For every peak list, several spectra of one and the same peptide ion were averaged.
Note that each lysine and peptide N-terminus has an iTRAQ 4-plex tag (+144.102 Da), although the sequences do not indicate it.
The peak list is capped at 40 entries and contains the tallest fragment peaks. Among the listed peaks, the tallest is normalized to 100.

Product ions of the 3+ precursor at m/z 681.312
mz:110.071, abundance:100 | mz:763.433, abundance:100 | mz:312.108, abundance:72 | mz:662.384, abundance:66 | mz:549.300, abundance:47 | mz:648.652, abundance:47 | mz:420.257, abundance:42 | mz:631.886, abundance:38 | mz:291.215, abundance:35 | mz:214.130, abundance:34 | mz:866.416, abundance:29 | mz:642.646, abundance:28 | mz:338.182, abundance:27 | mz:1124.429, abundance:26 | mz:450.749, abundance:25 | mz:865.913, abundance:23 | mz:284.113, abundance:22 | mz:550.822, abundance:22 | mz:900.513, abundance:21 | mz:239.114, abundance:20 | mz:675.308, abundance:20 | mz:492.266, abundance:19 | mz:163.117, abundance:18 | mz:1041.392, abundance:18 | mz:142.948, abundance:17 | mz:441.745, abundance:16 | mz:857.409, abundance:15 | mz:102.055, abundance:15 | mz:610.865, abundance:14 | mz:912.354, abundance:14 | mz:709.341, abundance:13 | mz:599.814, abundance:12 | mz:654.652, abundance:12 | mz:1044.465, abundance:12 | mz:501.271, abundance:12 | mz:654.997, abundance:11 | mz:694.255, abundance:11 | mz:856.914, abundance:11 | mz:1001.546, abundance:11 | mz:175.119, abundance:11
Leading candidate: S(+79.97)PSESAEETHTLEEK (confidence 0.98)
Molecular formula: C76[13C]6H133N20[15N]2O36P | Share of listed intensity explained: 75% | Bond coverage: 9 of 14 | Species: Mus musculus
Fragment annotation: 102.06 = imm. E, 110.07 = imm. H, 239.11 = internal-TH, 284.11 = a1, 291.22 = y1, 312.11 = b1, 420.26 = y2, 441.75 = y6-H2O^2, 450.75 = y6^2, 492.27 = y7-H2O^2, 501.27 = y7^2, 549.30 = y3, 648.65 = prec-H3PO4^3, 662.38 = y4, 675.31 = prec-H2O^3, 694.26 = b5-H2O, 763.43 = y5, 856.91 = y14-H2O^2, 857.41 = y14-NH3^2, 865.91 = y14^2, 866.42 = y14^2+i, 912.35 = b7, 1001.55 = y7, 1041.39 = b8, 1044.47 = b9-H3PO4, 1124.43 = b9-H2O

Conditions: Species: Mus musculus. The fragments were produced by HCD.